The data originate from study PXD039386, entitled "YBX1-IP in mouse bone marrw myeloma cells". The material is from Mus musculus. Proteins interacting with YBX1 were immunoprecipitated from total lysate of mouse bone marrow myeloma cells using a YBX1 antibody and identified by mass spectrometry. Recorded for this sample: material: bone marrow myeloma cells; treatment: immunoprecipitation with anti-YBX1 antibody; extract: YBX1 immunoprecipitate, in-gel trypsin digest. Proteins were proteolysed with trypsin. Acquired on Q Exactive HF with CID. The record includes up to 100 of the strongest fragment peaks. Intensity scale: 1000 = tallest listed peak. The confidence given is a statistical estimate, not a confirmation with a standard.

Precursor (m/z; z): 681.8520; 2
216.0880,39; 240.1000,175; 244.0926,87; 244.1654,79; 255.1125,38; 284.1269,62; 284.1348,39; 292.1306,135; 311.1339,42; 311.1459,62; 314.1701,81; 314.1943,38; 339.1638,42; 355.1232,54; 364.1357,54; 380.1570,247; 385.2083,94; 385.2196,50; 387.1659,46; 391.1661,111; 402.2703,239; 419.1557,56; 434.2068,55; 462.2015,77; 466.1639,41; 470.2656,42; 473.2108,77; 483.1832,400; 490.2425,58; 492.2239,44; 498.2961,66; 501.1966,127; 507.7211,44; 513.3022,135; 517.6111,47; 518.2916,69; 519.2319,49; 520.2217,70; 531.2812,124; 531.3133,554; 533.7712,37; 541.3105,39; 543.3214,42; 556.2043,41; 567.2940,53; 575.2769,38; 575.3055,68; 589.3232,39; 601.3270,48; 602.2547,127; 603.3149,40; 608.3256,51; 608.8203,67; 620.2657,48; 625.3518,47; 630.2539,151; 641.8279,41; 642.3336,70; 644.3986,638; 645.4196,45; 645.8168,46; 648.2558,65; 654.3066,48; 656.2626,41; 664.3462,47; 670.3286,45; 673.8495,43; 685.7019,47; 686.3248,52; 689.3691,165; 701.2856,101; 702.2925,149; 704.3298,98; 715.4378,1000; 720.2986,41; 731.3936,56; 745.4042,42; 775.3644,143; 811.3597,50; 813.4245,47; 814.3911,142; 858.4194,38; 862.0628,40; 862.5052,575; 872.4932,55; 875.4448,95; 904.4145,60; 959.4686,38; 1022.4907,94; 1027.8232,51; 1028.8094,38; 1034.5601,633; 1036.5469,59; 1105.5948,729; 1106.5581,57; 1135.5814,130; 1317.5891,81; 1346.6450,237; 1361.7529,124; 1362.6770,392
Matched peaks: 240.1000 (b2-H2O), 244.0926 (internal AD[Carbamidomethyl]), 311.1339 (b3-H2O), 314.1701 (internal AIE), 314.1943 (y6-NH3++), 385.2083 (internal AIEA), 402.2703 (y4), 462.2015 (internal AD[Carbamidomethyl]FA), 483.1832 (b4-H2O), 501.1966 (b4), 513.3022 (y5-H2O), 531.3133 (y5), 608.3256 (y11-H2O++), 608.8203 (y11-NH3++), 620.2657 (a5), 630.2539 (b5-H2O), 644.3986 (y6), 648.2558 (b5), 701.2856 (b6-H2O), 715.4378 (y7), 862.5052 (y8), 1034.5601 (y9), 1105.5948 (y10)
Candidates:
1. EQAD[Carbamidomethyl]FAIEALAK (45%)
2. EQAD[Carbamidomethyl]FALEALAK (45%)